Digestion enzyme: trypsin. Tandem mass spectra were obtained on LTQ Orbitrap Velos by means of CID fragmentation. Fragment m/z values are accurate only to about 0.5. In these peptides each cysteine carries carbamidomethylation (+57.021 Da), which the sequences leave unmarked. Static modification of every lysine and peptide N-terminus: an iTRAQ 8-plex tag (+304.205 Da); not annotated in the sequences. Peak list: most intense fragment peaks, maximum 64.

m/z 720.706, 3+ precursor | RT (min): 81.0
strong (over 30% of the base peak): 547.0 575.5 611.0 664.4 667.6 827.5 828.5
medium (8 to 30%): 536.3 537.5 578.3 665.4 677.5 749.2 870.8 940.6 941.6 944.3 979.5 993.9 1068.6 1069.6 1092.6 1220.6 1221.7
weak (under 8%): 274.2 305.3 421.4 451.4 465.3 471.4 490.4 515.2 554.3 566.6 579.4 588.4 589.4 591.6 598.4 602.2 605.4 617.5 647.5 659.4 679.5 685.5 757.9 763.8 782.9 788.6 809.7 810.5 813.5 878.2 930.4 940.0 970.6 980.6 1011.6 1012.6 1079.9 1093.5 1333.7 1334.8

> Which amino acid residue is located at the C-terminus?
Arginine (R).

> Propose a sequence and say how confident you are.
CITGDQLGALYQDFVR 99%

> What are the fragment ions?
274.2 y(2) | 421.4 y(3) | 465.3 b(1) | 536.3 y(4) | 547.0 b(7)++ | 575.5 b(8)++ | 578.3 b(2) | 579.4 b(2) isotope | 591.6 y(10)++ | 611.0 b(9)++ | 664.4 y(5) | 665.4 y(5) isotope | 667.6 b(10)++ | 679.5 b(3) | 749.2 b(11)++ | 810.5 y(6)-NH3 | 827.5 y(6) | 828.5 y(6) isotope | 870.8 b(13)++ | 940.6 y(7) | 941.6 y(7) isotope | 944.3 b(14)++ | 979.5 b(6) | 980.6 b(6) isotope | 993.9 b(15)++ | 1011.6 y(8) | 1012.6 y(8) isotope | 1068.6 y(9) | 1069.6 y(9) isotope | 1092.6 b(7) | 1093.5 b(7) isotope | 1220.6 b(9) | 1221.7 b(9) isotope | 1333.7 b(10) | 1334.8 b(10) isotope